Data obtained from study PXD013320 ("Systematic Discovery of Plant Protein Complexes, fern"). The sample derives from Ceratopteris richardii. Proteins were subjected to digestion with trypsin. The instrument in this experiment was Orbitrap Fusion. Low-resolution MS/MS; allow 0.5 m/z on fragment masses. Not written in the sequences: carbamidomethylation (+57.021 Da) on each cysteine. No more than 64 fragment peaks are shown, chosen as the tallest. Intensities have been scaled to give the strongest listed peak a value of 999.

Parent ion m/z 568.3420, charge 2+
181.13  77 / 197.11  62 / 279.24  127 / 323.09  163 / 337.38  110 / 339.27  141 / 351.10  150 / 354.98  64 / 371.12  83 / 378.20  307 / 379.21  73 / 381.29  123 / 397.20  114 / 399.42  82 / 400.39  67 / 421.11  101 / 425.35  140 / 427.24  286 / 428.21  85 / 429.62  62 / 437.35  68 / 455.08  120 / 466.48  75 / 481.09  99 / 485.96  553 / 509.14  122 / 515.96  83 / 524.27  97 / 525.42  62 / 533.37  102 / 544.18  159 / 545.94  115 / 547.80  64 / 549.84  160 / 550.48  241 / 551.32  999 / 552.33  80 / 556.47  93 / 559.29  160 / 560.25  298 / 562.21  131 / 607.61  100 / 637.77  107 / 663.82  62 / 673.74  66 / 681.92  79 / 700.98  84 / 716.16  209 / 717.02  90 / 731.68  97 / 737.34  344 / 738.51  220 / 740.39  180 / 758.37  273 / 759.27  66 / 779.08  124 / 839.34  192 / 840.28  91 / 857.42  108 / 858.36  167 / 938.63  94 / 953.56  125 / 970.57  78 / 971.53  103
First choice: VVSIPYVVLF (favoured, 75%)
Neutral mass: 1134.669 Da
Matched peaks:
181.13  77 "b2-H2O" / 197.11  62 "unknown" / 279.24  127 "y2" / 323.09  163 "unknown" / 337.38  110 "unknown" / 339.27  141 "unknown" / 351.10  150 "unknown" / 354.98  64 "unknown" / 371.12  83 "unknown" / 378.20  307 "y3" / 379.21  73 "y3 13C" / 381.29  123 "b4-H2O" / 397.20  114 "unknown" / 399.42  82 "unknown" / 400.39  67 "unknown" / 421.11  101 "unknown" / 425.35  140 "unknown" / 427.24  286 "unknown" / 428.21  85 "unknown" / 429.62  62 "unknown" / 437.35  68 "unknown" / 455.08  120 "unknown" / 466.48  75 "unknown" / 481.09  99 "unknown" / 485.96  553 "unknown" / 509.14  122 "unknown" / 515.96  83 "unknown" / 524.27  97 "unknown" / 525.42  62 "unknown" / 533.37  102 "unknown" / 544.18  159 "unknown" / 545.94  115 "unknown" / 547.80  64 "unknown" / 549.84  160 "unknown" / 550.48  241 "unknown" / 551.32  999 "unknown" / 552.33  80 "unknown" / 556.47  93 "unknown" / 559.29  160 "precursor-H2O(2+)" / 560.25  298 "unknown" / 562.21  131 "unknown" / 607.61  100 "unknown" / 637.77  107 "unknown" / 663.82  62 "unknown" / 673.74  66 "unknown" / 681.92  79 "unknown" / 700.98  84 "unknown" / 716.16  209 "unknown" / 717.02  90 "unknown" / 731.68  97 "unknown" / 737.34  344 "y6" / 738.51  220 "unknown" / 740.39  180 "b7-H2O" / 758.37  273 "b7" / 759.27  66 "b7 13C" / 779.08  124 "unknown" / 839.34  192 "unknown" / 840.28  91 "unknown" / 857.42  108 "b8" / 858.36  167 "unknown" / 938.63  94 "unknown" / 953.56  125 "unknown" / 970.57  78 "b9" / 971.53  103 "unknown"